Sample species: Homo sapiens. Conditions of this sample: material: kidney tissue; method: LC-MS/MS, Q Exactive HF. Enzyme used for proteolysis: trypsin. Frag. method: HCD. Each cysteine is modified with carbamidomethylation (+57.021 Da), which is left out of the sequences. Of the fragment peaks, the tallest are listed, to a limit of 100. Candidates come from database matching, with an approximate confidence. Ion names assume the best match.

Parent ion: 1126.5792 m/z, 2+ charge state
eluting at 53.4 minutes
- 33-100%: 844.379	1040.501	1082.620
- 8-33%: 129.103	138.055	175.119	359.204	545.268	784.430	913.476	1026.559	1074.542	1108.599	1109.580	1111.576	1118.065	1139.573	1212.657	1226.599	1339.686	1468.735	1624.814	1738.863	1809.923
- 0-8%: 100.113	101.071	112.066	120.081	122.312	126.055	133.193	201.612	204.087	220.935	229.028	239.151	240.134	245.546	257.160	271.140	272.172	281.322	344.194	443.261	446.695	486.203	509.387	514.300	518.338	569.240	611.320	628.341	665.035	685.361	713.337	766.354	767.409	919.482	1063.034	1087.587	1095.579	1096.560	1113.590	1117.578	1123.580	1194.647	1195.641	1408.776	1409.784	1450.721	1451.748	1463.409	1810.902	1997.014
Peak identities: y1 (175.119) | y2 (272.172) | y3 (359.204) | y5 (545.268) | y8 (844.379) | y10 (1040.501) | y11 (1139.573) | y12 (1226.599) | y13 (1339.686) | y14 (1468.735) | y16 (1624.814) | y17 (1738.863) | b2 (257.160) | b3 (344.194) | b4 (443.261) | b5 (514.300) | b6 (628.341) | b7 (685.361) | b8 (784.430) | b9 (913.476) | b10 (1026.559) | b11 (1113.590) | b12 (1212.657) | b14 (1408.776) | y14-H2O (1450.721) | b2-H2O (239.151) | b2-NH3 (240.134) | b6-NH3 (611.320) | b8-NH3 (767.409) | b11-H2O (1095.579) | b11-NH3 (1096.560) | b12-H2O (1194.647) | b12-NH3 (1195.641) | precursor-H2O^2 (1117.578) | precursor-NH3^2 (1118.065) | internal NGV (271.140) | immonium Q (101.071) | b14 iso1 (1409.784)
Best hit: KQSVANGVEISVPVPSDADSPR (prob. 99%)
Modified residues: none
Elemental formula: C95H158N28O35
Monoisotopic mass: 2251.1444 Da
Matched intensity: 68%
Bond coverage: 16 of 21
Protein match: AP-1 complex subunit mu-2 (AP1M2, Q9Y6Q5)
Position in protein: 303-324
Species: Homo sapiens
Residues the ladder does not order: K1-Q2, P13-V14, P15-D17, A18-D19